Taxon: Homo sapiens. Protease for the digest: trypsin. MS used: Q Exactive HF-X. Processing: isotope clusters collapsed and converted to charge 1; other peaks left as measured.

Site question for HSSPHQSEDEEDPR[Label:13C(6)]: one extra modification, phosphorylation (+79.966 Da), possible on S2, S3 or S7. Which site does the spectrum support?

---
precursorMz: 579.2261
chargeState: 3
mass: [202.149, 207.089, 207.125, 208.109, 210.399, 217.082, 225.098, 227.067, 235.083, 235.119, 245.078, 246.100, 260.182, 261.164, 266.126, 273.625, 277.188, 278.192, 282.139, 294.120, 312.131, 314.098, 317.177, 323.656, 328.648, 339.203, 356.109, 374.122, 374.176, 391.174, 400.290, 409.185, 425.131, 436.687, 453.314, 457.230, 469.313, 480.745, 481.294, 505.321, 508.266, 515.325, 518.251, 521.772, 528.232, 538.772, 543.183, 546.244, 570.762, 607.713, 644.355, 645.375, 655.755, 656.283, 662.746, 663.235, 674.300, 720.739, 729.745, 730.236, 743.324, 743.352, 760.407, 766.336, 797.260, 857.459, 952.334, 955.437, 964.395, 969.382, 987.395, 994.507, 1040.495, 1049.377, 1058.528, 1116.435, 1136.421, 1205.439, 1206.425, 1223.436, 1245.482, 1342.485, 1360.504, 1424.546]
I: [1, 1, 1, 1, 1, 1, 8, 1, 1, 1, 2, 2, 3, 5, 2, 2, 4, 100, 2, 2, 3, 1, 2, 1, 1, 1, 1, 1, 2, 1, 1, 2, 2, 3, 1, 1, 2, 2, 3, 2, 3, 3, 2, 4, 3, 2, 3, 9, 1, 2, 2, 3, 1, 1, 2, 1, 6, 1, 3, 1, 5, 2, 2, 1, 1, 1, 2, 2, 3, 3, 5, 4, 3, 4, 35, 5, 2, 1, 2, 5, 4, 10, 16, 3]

S7 carries the modification: HSSPHQS[Phospho]EDEEDPR[Label:13C(6)]. For b3 at 312.131, b5 at 546.244 and b6 at 674.300, S7 gives a match and placement on S3 gives none. Judged by b2 at 225.098, b5 at 546.244 and b6 at 674.300, the fit is to S7 and not to S2.

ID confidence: 0.99
Fragment assignments:
207.089	b2-H2O
207.125	int PH-CO
217.082	int ED-CO
225.098	b2
227.067	int ED-H2O
235.119	int PH
245.078	int ED
260.182	y2-H2O
261.164	y2-NH3
266.126	int HQ
273.625	b5²⁺
278.192	y2
294.120	b3-H2O
312.131	b3
328.648	b6-H2O²⁺
356.109	int EDE-H2O
374.122	int EDE
391.174	b4-H2O
409.185	b4
436.687	b8-H3PO4²⁺
518.251	a5
528.232	b5-H2O
543.183	b9²⁺
546.244	b5
607.713	b10²⁺
674.300	b6
720.739	b12-H2O²⁺
729.745	b12²⁺
743.324	b7-H3PO4
766.336	y6
952.334	b8-H2O
964.395	y8-H3PO4
987.395	b9-H3PO4
1116.435	b10-H3PO4
1245.482	b11-H3PO4
1360.504	b12-H3PO4
1424.546	y11